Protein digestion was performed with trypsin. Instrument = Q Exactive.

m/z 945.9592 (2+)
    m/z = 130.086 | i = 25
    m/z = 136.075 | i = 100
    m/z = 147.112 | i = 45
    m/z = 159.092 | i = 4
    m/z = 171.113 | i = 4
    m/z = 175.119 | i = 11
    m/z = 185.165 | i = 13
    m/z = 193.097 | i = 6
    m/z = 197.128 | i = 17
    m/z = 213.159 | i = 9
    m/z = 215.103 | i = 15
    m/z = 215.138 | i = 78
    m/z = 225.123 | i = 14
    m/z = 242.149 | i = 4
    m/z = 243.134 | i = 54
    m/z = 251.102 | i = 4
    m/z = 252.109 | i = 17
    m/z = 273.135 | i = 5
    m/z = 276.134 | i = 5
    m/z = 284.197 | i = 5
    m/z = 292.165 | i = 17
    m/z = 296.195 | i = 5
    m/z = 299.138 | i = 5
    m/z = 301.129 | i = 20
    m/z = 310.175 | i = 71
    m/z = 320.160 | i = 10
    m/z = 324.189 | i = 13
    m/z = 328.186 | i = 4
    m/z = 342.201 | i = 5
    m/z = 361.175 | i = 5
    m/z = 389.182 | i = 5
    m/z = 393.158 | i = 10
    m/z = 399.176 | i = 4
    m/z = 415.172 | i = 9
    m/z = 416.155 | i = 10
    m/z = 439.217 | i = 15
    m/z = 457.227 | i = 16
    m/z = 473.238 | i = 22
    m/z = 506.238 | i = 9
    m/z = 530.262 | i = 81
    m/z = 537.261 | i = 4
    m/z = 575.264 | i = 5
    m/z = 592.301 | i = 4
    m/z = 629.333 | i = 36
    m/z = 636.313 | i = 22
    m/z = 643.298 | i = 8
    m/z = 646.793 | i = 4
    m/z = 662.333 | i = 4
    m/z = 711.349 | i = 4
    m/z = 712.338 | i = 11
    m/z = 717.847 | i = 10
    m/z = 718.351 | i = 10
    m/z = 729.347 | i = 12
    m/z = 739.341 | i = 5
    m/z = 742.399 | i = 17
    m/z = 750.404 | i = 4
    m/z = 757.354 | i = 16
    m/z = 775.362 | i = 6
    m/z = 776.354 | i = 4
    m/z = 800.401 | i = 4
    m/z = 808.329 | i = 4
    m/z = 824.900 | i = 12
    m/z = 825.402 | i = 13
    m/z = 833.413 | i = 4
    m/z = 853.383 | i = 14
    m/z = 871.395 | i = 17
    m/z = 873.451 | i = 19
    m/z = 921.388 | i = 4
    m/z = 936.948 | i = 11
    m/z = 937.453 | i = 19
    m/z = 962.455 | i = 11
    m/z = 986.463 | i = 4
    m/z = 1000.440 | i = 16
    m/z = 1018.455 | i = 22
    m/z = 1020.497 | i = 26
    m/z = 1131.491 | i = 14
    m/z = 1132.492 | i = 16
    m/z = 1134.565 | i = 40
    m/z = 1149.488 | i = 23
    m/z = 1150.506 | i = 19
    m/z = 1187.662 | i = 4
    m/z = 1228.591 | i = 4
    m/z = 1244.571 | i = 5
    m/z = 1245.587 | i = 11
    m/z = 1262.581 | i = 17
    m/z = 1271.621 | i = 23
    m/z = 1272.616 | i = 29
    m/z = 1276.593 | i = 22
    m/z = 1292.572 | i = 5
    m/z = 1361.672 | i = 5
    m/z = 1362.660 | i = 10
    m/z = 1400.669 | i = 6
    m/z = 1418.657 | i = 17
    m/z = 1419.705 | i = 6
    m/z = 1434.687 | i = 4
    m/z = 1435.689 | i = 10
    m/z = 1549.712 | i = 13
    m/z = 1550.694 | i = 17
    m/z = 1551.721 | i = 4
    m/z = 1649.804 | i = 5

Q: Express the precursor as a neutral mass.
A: Computed: 1889.904 Da. Method: (m/z − 1.00728) × 2.

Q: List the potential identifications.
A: ELVDYHNFMLVGYYK (almost certain)

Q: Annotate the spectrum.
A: y1 (147.11); y2 (310.18); y3 (473.24); y4 (530.26); y5 (629.33); y6 (742.40); y7 (873.45); y9 (1134.57); y10 (1271.62); y10^2 (636.31); y11 (1434.69); y11^2 (717.85); y12 (1549.71); y12^2 (775.36); y13^2 (824.90); b2 (243.13); b3 (342.20); b4 (457.23); b6 (757.35); b7 (871.40); b8 (1018.46); b9 (1149.49); b9^2 (575.26); b10 (1262.58); b11 (1361.67); b12 (1418.66); y1-NH3 (130.09); y2-H2O (292.17); b2-H2O (225.12); b3-H2O (324.19); b4-H2O (439.22); b6-H2O (739.34); b7-H2O (853.38); b8-H2O (1000.44); b9-H2O (1131.49); b9-NH3 (1132.49); b10-H2O (1244.57); b12-H2O (1400.67); a2 (215.14); precursor-H2O^2 (936.95); precursor-NH3^2 (937.45); LV-CO internal (185.17); LV internal (213.16); VD internal (215.10); HN internal (252.11); YH-CO internal (273.14); YH internal (301.13); VGY internal (320.16); LVD internal (328.19); NFM internal (393.16); HNF internal (399.18); YHN internal (415.17); DYH internal (416.16); immonium Y (136.08); y11^2+i (718.35); y13^2+i (825.40); y10+i (1272.62)

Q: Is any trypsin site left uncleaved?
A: None present.

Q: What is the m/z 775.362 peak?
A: That's y12^2 at m/z 775.362, in other words the last 12 residues (DYHNFMLVGYYK), charge 2+.

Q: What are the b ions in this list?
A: b2, b3, b4, b6, b7, b8, b9, b10, b11 and b12.